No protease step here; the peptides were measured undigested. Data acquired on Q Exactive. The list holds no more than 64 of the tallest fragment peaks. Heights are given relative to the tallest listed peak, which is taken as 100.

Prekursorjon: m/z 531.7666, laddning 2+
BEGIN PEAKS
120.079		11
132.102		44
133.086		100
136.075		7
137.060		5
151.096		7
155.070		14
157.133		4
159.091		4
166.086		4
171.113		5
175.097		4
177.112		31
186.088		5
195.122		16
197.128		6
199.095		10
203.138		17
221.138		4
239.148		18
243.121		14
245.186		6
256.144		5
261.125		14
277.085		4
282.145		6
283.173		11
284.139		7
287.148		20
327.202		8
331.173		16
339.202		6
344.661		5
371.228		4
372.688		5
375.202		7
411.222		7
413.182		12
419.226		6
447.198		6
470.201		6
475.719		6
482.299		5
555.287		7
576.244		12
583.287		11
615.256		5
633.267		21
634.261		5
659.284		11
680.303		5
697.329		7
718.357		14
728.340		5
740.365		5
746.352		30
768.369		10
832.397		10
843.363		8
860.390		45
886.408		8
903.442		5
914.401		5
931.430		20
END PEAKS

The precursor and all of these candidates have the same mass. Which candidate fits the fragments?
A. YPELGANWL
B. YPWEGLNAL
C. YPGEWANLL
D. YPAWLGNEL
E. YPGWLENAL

YPWEGLNAL, option B. b and y ions matched to peaks: 3 for A, 9 for B, 5 for C, 3 for D and 6 for E.

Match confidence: firm
Peak identities:
* 132.102 = y1
* 136.075 = immonium Y
* 159.091 = immonium W
* 203.138 = y2
* 261.125 = b2
* 413.182 = int(PWE)
* 447.198 = b3
* 470.201 = int(PWEG)
* 576.244 = b4
* 583.287 = int(PWEGL)
* 615.256 = b5-H2O
* 633.267 = b5
* 697.329 = int(PWEGLN)
* 718.357 = a6
* 728.340 = b6-H2O
* 746.352 = b6
* 832.397 = a7
* 843.363 = b7-NH3
* 860.390 = b7
* 914.401 = b8-NH3
* 931.430 = b8